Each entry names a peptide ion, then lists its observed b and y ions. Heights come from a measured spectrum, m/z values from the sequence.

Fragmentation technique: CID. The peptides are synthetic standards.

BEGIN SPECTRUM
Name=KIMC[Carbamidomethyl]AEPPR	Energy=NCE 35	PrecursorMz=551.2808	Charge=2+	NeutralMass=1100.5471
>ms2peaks
175.1190,57 <y1>
242.1863,51 <b2>
267.1324,1 <b4^2>
272.1717,32 <y2>
285.1557,3 <y5^2>
365.1711,48 <y6^2>
367.1722,2 <b6^2>
369.2245,854 <y3>
373.2268,48 <b3>
430.6913,65 <y7^2>
464.2250,12 <b8^2>
487.2333,46 <y8^2>
498.2671,138 <y4>
533.2574,158 <b4>
569.3042,210 <y5>
604.2946,43 <b5>
729.3348,405 <y6>
733.3372,543 <b6>
830.3899,17 <b7>
860.3753,999 <y7>
927.4427,20 <b8>
973.4594,427 <y8>
END SPECTRUM

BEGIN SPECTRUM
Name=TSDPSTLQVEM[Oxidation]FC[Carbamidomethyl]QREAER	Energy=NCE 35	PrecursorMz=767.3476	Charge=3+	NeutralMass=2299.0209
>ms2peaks
304.1139,209 <b3>
304.1616,209 <y2>
330.6748,41 <y5^2>
375.1987,44 <y3>
394.7041,24 <y6^2>
401.1667,53 <b4>
474.7194,68 <y7^2>
488.1987,88 <b5>
504.2412,32 <y4>
548.2537,80 <y8^2>
589.2464,176 <b6>
621.7714,184 <y9^2>
660.3423,367 <y5>
686.2927,296 <y10^2>
702.3304,419 <b7>
735.8268,916 <y11^2>
788.4009,46 <y6>
799.8561,999 <y12^2>
830.3890,134 <b8>
898.9008,69 <b15^2>
906.9220,550 <y14^2>
929.4575,129 <b9>
948.4316,54 <y7>
950.4380,589 <y15^2>
963.4221,61 <b16^2>
1058.5000,104 <b10>
1205.5354,22 <b11>
1242.5354,22 <y9>
1371.5780,4 <y10>
END SPECTRUM

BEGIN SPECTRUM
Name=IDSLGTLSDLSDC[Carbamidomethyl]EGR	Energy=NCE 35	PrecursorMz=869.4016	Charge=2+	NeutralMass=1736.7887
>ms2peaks
316.1503,32 <b3>
361.1830,20 <y3>
429.2344,24 <b4>
476.1955,1 <y8^2>
486.2558,19 <b5>
521.2137,189 <y4>
576.2535,7 <y10^2>
587.3035,77 <b6>
626.7773,10 <y11^2>
636.2406,255 <y5>
655.2881,50 <y12^2>
700.3876,193 <b7>
711.8301,109 <y13^2>
723.2726,554 <y6>
755.3461,246 <y14^2>
787.4196,74 <b8>
812.8596,26 <y15^2>
836.3567,280 <y7>
902.4465,102 <b9>
951.3836,387 <y8>
1015.5306,132 <b10>
1038.4156,999 <y9>
1102.5626,56 <b11>
1151.4998,336 <y10>
1217.5896,84 <b12>
1252.5474,154 <y11>
1309.5688,370 <y12>
1377.6202,22 <b13>
1422.6530,24 <y13>
1506.6628,44 <b14>
1509.6849,23 <y14>
1563.6843,13 <b15>
END SPECTRUM

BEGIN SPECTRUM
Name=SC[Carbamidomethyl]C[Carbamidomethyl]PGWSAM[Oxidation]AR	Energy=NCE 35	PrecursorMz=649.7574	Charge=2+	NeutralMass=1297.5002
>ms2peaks
246.1561,39 <y2>
248.0699,76 <b2>
276.1339,2 <y5^2>
369.1736,1 <y6^2>
393.1915,34 <y3>
397.6843,1 <y7^2>
408.1006,247 <b3>
446.2107,12 <y8^2>
464.2286,73 <y4>
505.1534,7 <b4>
526.2260,509 <y9^2>
551.2606,389 <y5>
562.1748,31 <b5>
606.2413,23 <y10^2>
737.3399,56 <y6>
748.2542,228 <b6>
794.3614,40 <y7>
835.2862,32 <b7>
891.4141,999 <y8>
906.3233,19 <b8>
1051.4448,246 <y9>
1053.3586,27 <b9>
1124.3958,21 <b10>
END SPECTRUM